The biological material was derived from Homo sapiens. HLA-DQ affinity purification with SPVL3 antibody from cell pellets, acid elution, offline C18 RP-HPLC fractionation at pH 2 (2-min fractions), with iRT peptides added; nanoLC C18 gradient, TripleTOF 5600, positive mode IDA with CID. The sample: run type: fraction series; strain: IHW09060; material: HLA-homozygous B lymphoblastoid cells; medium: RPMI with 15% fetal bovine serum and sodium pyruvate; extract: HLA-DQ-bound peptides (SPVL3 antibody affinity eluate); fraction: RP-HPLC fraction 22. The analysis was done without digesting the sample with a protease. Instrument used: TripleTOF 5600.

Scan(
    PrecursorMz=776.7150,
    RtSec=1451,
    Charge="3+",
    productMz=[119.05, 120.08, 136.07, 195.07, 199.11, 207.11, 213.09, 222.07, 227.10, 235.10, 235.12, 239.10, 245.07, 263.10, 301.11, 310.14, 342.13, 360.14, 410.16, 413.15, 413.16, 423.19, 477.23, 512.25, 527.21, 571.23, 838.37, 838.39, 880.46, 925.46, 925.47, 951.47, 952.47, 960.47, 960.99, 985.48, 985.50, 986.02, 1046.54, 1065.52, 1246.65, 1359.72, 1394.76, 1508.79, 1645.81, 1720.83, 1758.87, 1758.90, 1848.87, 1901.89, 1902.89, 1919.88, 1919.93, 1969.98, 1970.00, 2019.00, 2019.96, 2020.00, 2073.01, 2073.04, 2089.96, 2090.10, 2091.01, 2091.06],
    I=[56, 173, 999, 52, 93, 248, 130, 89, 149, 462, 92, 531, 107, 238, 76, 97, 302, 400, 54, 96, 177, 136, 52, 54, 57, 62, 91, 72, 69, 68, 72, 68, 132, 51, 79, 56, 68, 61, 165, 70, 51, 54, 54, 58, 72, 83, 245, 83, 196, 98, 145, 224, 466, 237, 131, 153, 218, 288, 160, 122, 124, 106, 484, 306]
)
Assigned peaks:
mz,ion
136.07,imm. Y
239.10,y2
1919.93,b17
235.10,a2
342.13,int. PDE
2020.00,b18 iso1
263.10,b2
1848.87,b16
413.16,int. PDEA
120.08,imm. F
2073.01,b19-NH3
2019.00,b18
1902.89,b17-NH3
213.09,int. PD
2089.96,b19
245.07,int. DE
1901.89,b17-H2O
310.14,y3
838.37,b7
1065.52,b9
951.47,b8
410.16,b3
960.47,b17^2
Best match: DFFNGKELNKSINPDEAVAYG - 90%
Calculated monoisotopic mass: 2327.1070 Da
Share of listed intensity explained: 50%
Backbone bonds with an ion: 9 of 20
Measured neutral mass: 2327.123 Da
Order taken from the database: D1-F2, N4-E7, K10-E16, Y20-G21
Probable co-eluting peptide: GAGDVAFVKHSTVFDNLPNPED/3 at m/z 777.05, with b4 301.11, y3 360.14, y5 571.23, b16 1645.81, b17 1758.87, b19 1969.98